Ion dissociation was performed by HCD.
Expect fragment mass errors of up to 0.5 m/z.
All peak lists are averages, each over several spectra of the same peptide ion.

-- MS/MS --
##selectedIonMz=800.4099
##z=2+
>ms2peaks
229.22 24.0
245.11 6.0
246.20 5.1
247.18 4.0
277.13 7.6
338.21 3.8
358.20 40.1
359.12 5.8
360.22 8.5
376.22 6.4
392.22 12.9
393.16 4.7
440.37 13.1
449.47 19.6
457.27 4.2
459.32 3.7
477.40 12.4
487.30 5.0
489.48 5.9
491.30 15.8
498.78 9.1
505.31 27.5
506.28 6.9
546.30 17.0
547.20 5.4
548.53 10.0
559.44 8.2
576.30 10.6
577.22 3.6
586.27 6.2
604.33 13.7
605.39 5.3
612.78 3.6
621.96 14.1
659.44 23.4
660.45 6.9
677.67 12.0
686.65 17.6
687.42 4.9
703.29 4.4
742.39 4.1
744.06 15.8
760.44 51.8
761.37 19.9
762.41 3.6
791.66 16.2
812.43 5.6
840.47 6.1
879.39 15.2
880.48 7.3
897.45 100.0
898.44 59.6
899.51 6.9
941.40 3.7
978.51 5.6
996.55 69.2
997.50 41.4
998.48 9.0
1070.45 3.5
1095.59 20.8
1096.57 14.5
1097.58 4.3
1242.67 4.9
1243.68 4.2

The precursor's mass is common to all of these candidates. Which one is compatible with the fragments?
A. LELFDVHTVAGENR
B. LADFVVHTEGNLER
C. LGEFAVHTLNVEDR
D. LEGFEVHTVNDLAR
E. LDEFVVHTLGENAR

The answer is LDEFVVHTLGENAR, option E. For the b and y ions, the match counts are 4 for A, 4 for B, 2 for C, 10 for D and 24 for E.

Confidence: very high
Matched peaks:
mz,ion
229.22,b2
246.20,y2
358.20,b3
359.12,b3 M+1
360.22,y3
440.37,y8-H2O 2+
449.47,y8 2+
487.30,b4-H2O
498.78,y9 2+
505.31,b4
506.28,b4 M+1
546.30,y5
547.20,y5 M+1
548.53,y10 2+
576.30,a5
586.27,b5-H2O
604.33,b5
605.39,b5 M+1
621.96,y11 2+
659.44,y6
660.45,y6 M+1
686.65,y12 2+
703.29,b6
742.39,y7-H2O
744.06,y13 2+
760.44,y7
761.37,y7 M+1
791.66,parent-H2O 2+
812.43,a7
840.47,b7
879.39,y8-H2O
897.45,y8
898.44,y8 M+1
941.40,b8
978.51,y9-H2O
996.55,y9
997.50,y9 M+1
1095.59,y10
1096.57,y10 M+1
1242.67,y11
1243.68,y11 M+1